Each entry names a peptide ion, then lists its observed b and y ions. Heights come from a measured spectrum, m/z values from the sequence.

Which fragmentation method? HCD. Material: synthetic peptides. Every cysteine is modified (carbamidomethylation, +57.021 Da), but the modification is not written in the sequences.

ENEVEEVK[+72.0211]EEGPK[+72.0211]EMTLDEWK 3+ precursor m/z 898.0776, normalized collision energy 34
(147.113, 854) [y1];
(244.093, 754) [b2];
(333.192, 722) [y2];
(373.135, 975) [b3];
(462.235, 177) [y3];
(472.204, 344) [b4];
(577.262, 624) [y4];
(601.246, 157) [b5];
(674.826, 483) [y10(2+)];
(690.346, 375) [y5];
(730.289, 286) [b6];
(791.393, 641) [y6];
(922.434, 730) [y7];
(1051.476, 1000) [y8];
(1348.645, 254) [y10];
(1405.667, 468) [y11];
(1663.752, 168) [y13]

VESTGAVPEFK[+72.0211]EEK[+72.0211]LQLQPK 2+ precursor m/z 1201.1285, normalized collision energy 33
(147.113, 163) [y1];
(229.118, 304) [b2];
(244.166, 615) [y2];
(316.150, 100) [b3];
(485.308, 136) [y4];
(545.257, 347) [b6];
(613.367, 209) [y5];
(726.451, 240) [y6];
(879.470, 154) [y13(2+)];
(926.567, 171) [y7];
(1055.609, 219) [y8];
(1184.652, 290) [y9];
(1531.837, 198) [y11];
(1757.932, 1000) [y13]

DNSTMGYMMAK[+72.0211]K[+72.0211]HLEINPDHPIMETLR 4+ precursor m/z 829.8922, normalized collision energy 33
(175.119, 234) [y1];
(230.077, 1000) [b2];
(288.203, 46) [y2];
(317.109, 174) [b3];
(389.251, 126) [y3];
(418.157, 104) [b4];
(518.293, 144) [y4];
(850.096, 179) [y20(3+)];
(904.450, 113) [y21(3+)];
(923.457, 397) [y22(3+)];
(967.137, 165) [y23(3+)]

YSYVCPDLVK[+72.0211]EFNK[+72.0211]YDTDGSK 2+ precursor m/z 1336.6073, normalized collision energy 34
(147.113, 323) [y1];
(234.145, 215) [y2];
(251.103, 1000) [b2];
(291.166, 840) [y3];
(406.193, 345) [y4];
(414.166, 884) [b3];
(507.241, 773) [y5];
(513.234, 227) [b4];
(622.268, 881) [y6];
(785.331, 794) [y7];
(985.447, 606) [y8];
(1099.490, 611) [y9];
(1246.559, 642) [y10];
(1375.601, 579) [y11];
(1575.717, 538) [y12];
(1674.786, 298) [y13]